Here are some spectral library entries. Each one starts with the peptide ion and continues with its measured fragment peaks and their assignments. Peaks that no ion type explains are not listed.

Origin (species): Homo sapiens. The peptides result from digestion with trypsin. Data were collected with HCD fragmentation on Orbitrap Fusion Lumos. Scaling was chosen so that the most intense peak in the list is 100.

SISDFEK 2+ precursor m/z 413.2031
(84.045 | 4) [imm(E-H2O)]
(84.081 | 8) [imm(K-NH3)]
(86.097 | 47) [imm(L/I)]
(120.081 | 22) [imm(F)]
(129.102 | 10) [y1-H2O]
(130.086 | 6) [y1-NH3]
(147.113 | 14) [y1]
(173.129 | 100) [a2]
(201.124 | 8) [b2]
(258.145 | 9) [y2-H2O]
(276.156 | 8) [y2]
(277.119 | 6) [internal FE]
(350.135 | 7) [internal SDF]
(423.224 | 13) [y3]
(625.283 | 38) [y5]
Confidence in the match: 0.95